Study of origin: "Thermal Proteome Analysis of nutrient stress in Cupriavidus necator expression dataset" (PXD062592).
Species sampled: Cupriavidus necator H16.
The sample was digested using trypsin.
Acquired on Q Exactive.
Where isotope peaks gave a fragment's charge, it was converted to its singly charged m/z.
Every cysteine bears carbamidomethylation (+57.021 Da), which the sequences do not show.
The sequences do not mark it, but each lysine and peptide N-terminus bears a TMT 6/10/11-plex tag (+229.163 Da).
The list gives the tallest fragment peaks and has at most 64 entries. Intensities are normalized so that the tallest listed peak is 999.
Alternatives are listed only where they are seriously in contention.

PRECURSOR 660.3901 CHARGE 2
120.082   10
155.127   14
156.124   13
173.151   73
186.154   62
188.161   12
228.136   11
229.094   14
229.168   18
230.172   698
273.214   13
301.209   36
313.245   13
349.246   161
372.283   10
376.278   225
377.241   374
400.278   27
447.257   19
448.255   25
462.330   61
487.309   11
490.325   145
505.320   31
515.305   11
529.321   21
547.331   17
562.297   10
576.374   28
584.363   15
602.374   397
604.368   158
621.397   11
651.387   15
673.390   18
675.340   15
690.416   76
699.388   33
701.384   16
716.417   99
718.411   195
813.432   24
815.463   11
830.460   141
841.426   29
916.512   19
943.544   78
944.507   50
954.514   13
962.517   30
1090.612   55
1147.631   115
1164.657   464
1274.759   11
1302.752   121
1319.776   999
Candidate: FINNPEK (99%)
Formula: C55[13C]8H100N12[15N]2O16; Calculated mass: 1318.7651 Da; Error: +0.4 ppm; Protein match: Chaperonin GroEL (groEL, Q0KDR7); Protein positions: 204-210; Protein's organism: Cupriavidus necator; Order not shown by the fragments: none
Ions assigned:
  120.082 Imm-F
  228.136 int. IN
  229.094 int. NN
  230.172 tag ion
  349.246 a1
  376.278 y1
  377.241 b1
  462.330 a2
  487.309 y2-H2O
  490.325 b2
  505.320 y2
  576.374 a3
  584.363 y3-H2O
  602.374 y3
  604.368 b3
  651.387 prec-H2O++
  690.416 a4
  699.388 y4-NH3
  701.384 b4-NH3
  716.417 y4
  718.411 b4
  813.432 y5-NH3
  815.463 b5
  830.460 y5
  916.512 a6
  943.544 y6
  944.507 b6
  1319.776 prec